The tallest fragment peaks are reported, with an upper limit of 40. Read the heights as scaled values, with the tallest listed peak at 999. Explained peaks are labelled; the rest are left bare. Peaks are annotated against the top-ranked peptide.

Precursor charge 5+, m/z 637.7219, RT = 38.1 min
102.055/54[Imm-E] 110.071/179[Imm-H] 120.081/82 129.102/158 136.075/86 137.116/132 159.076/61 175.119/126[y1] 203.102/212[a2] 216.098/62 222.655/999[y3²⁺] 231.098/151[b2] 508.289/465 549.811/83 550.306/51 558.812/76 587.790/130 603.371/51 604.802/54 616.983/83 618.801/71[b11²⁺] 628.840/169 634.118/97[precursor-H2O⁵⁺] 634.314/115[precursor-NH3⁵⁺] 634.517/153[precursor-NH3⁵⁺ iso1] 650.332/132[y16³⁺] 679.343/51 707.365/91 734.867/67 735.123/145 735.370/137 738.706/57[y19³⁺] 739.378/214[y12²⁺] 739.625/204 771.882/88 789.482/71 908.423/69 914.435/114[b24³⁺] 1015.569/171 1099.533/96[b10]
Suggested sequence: TEELNREVAGHTEQLQMSRSEVTDLRR [probable, 90%]
PTMs: none; Elemental formula: C129H218N44O48S; Error: +1.3 ppm; Intensity explained: 49%; From protein: Keratin, type I cytoskeletal 19 (KRT19, P08727); Protein positions: 275-301

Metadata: This sample is of Homo sapiens origin. Sample conditions: strain: MCF-7; material: cell lysate; method: SILAC, Q Exactive; silac pair: MCF-7 vs MCF-7 control. The protein sample was treated with trypsin for digestion. MS2 fragmentation method: HCD.